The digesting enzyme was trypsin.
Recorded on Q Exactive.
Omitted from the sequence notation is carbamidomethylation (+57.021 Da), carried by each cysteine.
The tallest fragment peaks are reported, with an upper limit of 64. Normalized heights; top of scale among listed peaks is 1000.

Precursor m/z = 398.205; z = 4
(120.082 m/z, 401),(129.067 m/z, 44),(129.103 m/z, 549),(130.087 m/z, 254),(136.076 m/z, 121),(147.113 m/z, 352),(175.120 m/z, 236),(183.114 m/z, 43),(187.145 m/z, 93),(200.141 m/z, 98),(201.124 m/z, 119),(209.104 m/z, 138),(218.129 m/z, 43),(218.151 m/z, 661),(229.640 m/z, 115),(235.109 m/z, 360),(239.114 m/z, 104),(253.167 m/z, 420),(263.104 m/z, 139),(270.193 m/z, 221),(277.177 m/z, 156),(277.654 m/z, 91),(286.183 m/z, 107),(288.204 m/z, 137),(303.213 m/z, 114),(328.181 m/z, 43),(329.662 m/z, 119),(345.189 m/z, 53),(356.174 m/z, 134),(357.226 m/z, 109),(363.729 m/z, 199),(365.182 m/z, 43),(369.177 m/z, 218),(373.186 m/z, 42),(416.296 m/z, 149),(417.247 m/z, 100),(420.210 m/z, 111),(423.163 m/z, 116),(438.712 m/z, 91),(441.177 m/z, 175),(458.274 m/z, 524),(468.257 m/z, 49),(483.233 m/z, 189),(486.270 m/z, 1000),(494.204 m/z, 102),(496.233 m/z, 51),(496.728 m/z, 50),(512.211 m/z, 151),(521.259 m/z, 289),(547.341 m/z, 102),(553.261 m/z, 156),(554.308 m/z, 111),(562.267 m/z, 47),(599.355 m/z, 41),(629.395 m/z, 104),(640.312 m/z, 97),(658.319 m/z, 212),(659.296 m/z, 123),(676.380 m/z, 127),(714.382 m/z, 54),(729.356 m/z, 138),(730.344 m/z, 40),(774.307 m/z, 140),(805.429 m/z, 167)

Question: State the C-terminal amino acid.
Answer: Residue: lysine (K).

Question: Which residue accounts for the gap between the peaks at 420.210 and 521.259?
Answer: The gap equals 101.049 and corresponds to threonine (T), which has a residue mass of 101.048.

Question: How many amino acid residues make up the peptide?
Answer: Its length is 14 residues.

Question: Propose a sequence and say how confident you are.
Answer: LRSELDFAHTSDAK (99%)

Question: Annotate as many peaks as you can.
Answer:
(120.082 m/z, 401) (Imm-F),(129.067 m/z, 44) (unassigned),(129.103 m/z, 549) (y1-H2O),(130.087 m/z, 254) (y1-NH3),(136.076 m/z, 121) (unassigned),(147.113 m/z, 352) (y1),(175.120 m/z, 236) (unassigned),(183.114 m/z, 43) (unassigned),(187.145 m/z, 93) (unassigned),(200.141 m/z, 98) (y2-H2O),(201.124 m/z, 119) (y2-NH3),(209.104 m/z, 138) (int AH),(218.129 m/z, 43) (unassigned),(218.151 m/z, 661) (y2),(229.640 m/z, 115) (unassigned),(235.109 m/z, 360) (int DF-CO),(239.114 m/z, 104) (int HT),(253.167 m/z, 420) (b2-NH3),(263.104 m/z, 139) (int DF),(270.193 m/z, 221) (b2),(277.177 m/z, 156) (unassigned),(277.654 m/z, 91) (unassigned),(286.183 m/z, 107) (unassigned),(288.204 m/z, 137) (unassigned),(303.213 m/z, 114) (unassigned),(328.181 m/z, 43) (unassigned),(329.662 m/z, 119) (y6^2),(345.189 m/z, 53) (unassigned),(356.174 m/z, 134) (y7-H2O^2),(357.226 m/z, 109) (b3),(363.729 m/z, 199) (unassigned),(365.182 m/z, 43) (y7^2),(369.177 m/z, 218) (unassigned),(373.186 m/z, 42) (int RSE),(416.296 m/z, 149) (unassigned),(417.247 m/z, 100) (unassigned),(420.210 m/z, 111) (y4),(423.163 m/z, 116) (unassigned),(438.712 m/z, 91) (y8^2),(441.177 m/z, 175) (int HTSD),(458.274 m/z, 524) (a4),(468.257 m/z, 49) (b4-H2O),(483.233 m/z, 189) (unassigned),(486.270 m/z, 1000) (b4),(494.204 m/z, 102) (unassigned),(496.233 m/z, 51) (y9^2),(496.728 m/z, 50) (unassigned),(512.211 m/z, 151) (unassigned),(521.259 m/z, 289) (y5),(547.341 m/z, 102) (unassigned),(553.261 m/z, 156) (unassigned),(554.308 m/z, 111) (unassigned),(562.267 m/z, 47) (unassigned),(599.355 m/z, 41) (b5),(629.395 m/z, 104) (unassigned),(640.312 m/z, 97) (y6-H2O),(658.319 m/z, 212) (y6),(659.296 m/z, 123) (unassigned),(676.380 m/z, 127) (unassigned),(714.382 m/z, 54) (b6),(729.356 m/z, 138) (y7),(730.344 m/z, 40) (y13-NH3^2),(774.307 m/z, 140) (unassigned),(805.429 m/z, 167) (unassigned)

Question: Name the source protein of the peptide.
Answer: Protein disulfide isomerase-like 1-1 (PDIL1-1, Q9XI01), residues 186 to 199; number of other genes with the same peptide: 3.

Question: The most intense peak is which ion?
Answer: The signal at m/z 486.270 is annotated b4: the first 4 residues (LRSE), charge 1+.